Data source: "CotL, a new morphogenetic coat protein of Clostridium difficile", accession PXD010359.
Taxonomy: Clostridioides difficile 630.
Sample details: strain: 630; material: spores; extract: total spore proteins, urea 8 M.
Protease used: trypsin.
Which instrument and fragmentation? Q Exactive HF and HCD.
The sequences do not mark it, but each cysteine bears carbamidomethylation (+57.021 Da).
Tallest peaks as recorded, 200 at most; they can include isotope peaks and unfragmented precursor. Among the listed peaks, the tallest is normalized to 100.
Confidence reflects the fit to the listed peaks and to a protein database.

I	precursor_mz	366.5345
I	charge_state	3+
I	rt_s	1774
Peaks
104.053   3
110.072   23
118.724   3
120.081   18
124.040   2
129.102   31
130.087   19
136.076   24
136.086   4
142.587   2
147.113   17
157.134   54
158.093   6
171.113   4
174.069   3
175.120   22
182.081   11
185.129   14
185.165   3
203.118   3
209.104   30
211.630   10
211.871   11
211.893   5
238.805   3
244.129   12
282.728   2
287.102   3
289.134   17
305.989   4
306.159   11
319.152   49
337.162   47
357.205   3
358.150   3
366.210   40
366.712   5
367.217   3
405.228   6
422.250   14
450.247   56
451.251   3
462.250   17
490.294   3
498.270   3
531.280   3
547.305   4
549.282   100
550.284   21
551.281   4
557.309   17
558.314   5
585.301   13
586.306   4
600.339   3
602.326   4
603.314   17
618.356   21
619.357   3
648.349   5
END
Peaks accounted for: y5 = 549.282; b4 = 450.247; b3-H2O = 319.152; b3 = 337.162; b2 = 209.104; imm(H) = 110.072; y1 = 175.120; y5 iso1 = 550.284; y4 = 462.250; y2-NH3 = 289.134; a4 = 422.250; int(VSG) = 244.129; y2 = 306.159; y1-NH3 = 158.093; y3 = 405.228; y6 = 648.349; imm(M) = 104.053; b4 iso1 = 451.251; y3++ = 203.118
Plausible peptides:
#1 HAQIVSGVMR: near certain
Modifications: none
Theoretical neutral mass: 1096.5811 Da
Intensity explained: 52%
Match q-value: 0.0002
From protein: Hydrolase (CD630_05770, Q189C2)
Residues: 26-35